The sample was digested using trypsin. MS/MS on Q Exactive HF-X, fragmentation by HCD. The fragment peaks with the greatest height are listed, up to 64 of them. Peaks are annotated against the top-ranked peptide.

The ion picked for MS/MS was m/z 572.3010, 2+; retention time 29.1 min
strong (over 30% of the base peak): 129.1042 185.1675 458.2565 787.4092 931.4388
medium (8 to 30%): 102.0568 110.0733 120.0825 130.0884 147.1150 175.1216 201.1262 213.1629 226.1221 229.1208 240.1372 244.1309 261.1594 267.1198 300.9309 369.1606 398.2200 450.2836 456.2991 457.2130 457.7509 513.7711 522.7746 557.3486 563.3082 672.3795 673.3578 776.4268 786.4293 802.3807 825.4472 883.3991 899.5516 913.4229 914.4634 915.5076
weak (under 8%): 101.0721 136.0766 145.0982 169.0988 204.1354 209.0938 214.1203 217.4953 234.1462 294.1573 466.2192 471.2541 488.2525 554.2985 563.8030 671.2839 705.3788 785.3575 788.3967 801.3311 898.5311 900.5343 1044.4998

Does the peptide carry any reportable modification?
None.

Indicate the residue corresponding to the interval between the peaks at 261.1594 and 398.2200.
The gap equals 137.0606 and corresponds to histidine (H), which has a residue mass of 137.0589.

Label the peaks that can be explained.
imm Q = 101.0721 | imm E = 102.0568 | imm H = 110.0733 | imm F = 120.0825 | y(1)-H2O = 129.1042 | y(1)-NH3 = 130.0884 | y(1) = 147.1150 | a(2) = 185.1675 | b(2) = 213.1629 | y(2)-NH3 = 244.1309 | y(2) = 261.1594 | y(3) = 398.2200 | y(7)-H2O++ = 457.2130 | y(7)++ = 466.2192 | b(4) = 471.2541 | y(5) = 673.3578 | y(7)-H2O = 913.4229 | y(7) = 931.4388

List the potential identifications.
1) VIEEFQHNK (very high)

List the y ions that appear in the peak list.
y1, y2, y3, y5 and y7.

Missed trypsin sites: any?
Missed sites: 0.